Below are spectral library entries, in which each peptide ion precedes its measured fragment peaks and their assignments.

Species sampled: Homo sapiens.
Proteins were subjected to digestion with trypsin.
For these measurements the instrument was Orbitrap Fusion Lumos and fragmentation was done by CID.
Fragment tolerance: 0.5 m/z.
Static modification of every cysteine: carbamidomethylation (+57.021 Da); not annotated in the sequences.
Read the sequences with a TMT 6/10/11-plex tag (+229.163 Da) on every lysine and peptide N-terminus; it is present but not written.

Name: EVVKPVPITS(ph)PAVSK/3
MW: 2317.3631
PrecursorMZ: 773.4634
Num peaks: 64
359.1 2
376.3 4 y1
441.9 8
443.9 2
458.0 19 b4++ or b2
463.4 12 y2
542.0 12
547.1 7
556.0 74
562.4 6 y3
581.8 2
582.6 2
604.7 7
633.4 3 y4
647.0 6
660.4 2
661.2 42 b8++
702.6 6
711.3 6
712.1 6
720.2 4
721.2 3
724.1 5
726.2 50
728.9 12
730.3 42 y5
731.5 14 y5 iso1
734.8 62
746.3 100 b10-H3PO4++
749.2 14
753.5 3
754.4 2
755.4 2
761.6 3
799.3 4 y6-H3PO4
821.2 3
830.1 2 b12-H3PO4++
873.1 2
879.3 8
881.3 2
882.4 11 y13-H3PO4++
883.5 4
900.4 3 y7-H3PO4
914.5 6 b4
916.9 3
923.1 2 b14-H3PO4++
928.6 8 b13++
963.0 3
998.4 2 y7
1022.8 5
1023.7 5
1032.2 7
1045.4 2
1080.6 3
1081.5 3
1092.5 6
1093.5 4
1110.6 16 b6
1111.7 4
1208.5 4 y9
1209.5 2 y9 iso1
1288.7 2
1320.8 3 b8
1322.0 3 b8 iso1
Probability correct: 98%